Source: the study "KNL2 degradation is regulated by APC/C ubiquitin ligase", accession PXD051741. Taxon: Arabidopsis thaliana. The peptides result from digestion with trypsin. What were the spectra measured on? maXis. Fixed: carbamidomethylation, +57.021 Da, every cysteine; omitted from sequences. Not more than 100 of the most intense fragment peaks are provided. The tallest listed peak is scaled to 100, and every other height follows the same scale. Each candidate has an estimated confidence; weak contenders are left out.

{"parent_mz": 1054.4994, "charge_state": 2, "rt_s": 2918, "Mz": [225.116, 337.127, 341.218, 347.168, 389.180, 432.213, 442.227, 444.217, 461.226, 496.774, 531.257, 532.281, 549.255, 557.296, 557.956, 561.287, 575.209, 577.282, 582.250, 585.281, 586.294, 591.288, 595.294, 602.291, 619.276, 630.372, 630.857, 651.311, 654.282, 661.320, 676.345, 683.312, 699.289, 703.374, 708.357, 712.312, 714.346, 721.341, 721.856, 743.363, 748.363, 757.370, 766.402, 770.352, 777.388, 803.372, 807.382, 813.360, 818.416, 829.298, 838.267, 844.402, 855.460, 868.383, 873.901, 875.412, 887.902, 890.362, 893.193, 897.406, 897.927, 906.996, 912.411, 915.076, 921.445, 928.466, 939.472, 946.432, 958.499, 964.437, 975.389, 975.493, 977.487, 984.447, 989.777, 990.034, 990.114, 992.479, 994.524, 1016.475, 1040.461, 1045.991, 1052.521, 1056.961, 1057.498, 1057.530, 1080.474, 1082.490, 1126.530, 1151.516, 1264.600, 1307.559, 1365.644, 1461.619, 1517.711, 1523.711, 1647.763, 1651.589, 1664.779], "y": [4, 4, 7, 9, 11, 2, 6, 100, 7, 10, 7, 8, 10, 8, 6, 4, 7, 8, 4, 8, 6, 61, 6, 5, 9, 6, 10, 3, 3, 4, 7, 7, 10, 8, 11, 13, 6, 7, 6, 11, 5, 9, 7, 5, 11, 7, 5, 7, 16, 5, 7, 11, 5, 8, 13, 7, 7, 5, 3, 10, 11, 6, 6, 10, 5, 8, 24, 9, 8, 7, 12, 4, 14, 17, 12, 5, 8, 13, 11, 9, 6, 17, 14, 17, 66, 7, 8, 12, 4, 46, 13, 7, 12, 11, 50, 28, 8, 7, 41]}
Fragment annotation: y3 = 347.168 | y4 = 444.217 | y5 = 591.288 | y7 = 818.416 | y9 = 1080.474 | y10 = 1151.516 | y11 = 1264.600 | y12 = 1365.644 | y14 = 1523.711 | b5 = 585.281 | b7 = 743.363 | b8 = 844.402 | b14 = 1517.711 | b15 = 1664.779 | y9-64 = 1016.475 | b9-18 = 939.472 | b11-17 = 1126.530 | b15-17 = 1647.763 | precursor-17^2+ = 1045.991
Ranked matches: {"VIDQESATLADM(ox)NIFPGDR": "98%"}
Modifications: oxidation on M12; Share of listed intensity explained: 41%; Bonds covered: 9 of 18; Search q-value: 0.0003